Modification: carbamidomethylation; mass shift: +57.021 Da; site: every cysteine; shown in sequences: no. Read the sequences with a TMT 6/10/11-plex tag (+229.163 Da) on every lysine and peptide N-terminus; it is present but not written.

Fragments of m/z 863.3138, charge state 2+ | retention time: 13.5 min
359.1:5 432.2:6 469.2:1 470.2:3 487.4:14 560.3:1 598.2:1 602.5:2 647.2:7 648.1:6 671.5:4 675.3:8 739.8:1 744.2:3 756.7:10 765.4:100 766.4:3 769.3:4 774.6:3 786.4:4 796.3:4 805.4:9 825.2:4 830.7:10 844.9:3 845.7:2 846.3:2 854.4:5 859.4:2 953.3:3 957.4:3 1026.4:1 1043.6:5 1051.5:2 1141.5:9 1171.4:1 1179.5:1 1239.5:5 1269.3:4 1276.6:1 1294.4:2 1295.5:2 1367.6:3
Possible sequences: {"SDQDS[Phospho]DS[Phospho]DQPSR": "99%"}
Chemical formula: C57[13C]4H99N18[15N]O35P2; Monoisotopic mass: 1724.6131 Da; Explained intensity: 37%; Bond coverage: 6 of 11; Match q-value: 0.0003; Source protein: RNA polymerase-associated protein CTR9 homolog (CTR9, Q6PD62); Protein positions: 1081-1092; Order not fixed by the main ion series: S1-D2, S5-D6, S7-D8, P10-R12
Interpreted peaks: y3 at 359.1 | b2 at 432.2 | y4-NH3 at 470.2 | y4 at 487.4 | b3 at 560.3 | a4 at 647.2 | y6-H3PO4 at 671.5 | b4 at 675.3 | b5-H3PO4 at 744.2 | y6 at 769.3 | y7-H3PO4 at 786.4 | b5-NH3 at 825.2 | p-H2O++ at 854.4 | b6-H3PO4 at 859.4 | y8-H3PO4 at 953.3 | b6 at 957.4 | b7-H3PO4 at 1026.4 | y8 at 1051.5 | b8-H3PO4 at 1141.5 | b8 at 1239.5 | b9-H3PO4 at 1269.3 | b9 at 1367.6

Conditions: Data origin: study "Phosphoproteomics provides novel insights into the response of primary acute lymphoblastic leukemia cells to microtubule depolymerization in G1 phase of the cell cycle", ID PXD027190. Taxon: Homo sapiens. Sample conditions: strain: ALL-5 primary acute lymphoblastic leukemia cells; material: cells (G1 phase, elutriated); health: acute lymphoblastic leukemia; medium: Iscove's Modified Dulbecco's Medium with supplements; extract: phosphopeptide enriched (TiO2 and Fe-NTA). Digestion enzyme: trypsin. MS instrument: Orbitrap Fusion Lumos. The fragment scans are low resolution (about ±0.5 m/z).